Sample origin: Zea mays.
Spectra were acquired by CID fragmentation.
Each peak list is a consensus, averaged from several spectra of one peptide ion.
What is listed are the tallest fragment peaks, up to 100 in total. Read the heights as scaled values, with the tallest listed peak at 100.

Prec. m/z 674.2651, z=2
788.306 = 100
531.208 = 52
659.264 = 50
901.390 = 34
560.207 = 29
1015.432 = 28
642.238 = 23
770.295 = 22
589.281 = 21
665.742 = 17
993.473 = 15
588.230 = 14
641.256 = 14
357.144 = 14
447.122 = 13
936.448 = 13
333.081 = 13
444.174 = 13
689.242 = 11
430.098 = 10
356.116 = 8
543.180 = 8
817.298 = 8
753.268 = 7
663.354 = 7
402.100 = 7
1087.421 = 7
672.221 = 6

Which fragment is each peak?
357.14 y4; 444.17 y5 +S; 531.21 y6 +S; 659.26 y7 +Q; 788.31 y8 +E; 901.39 y9 +L; 1015.43 y10 +N; 588.23 y11++ +C(cam); 333.08 b3 +DGC(cam); 447.12 b4 +N; 560.21 b5 +L; 689.24 b6 +E; 817.30 b7 +Q; 641.26 y7-H2O; 642.24 y7-NH3; 770.30 y8-H2O; 430.10 b4-NH3; 543.18 b5-NH3; 672.22 b6-NH3; 665.74 parent-NH3++

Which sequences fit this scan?
  DGC(cam)NLEQSSSGGH [0.99]

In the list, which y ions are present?
y4, y5, y6, y7, y8, y9, y10 and y11.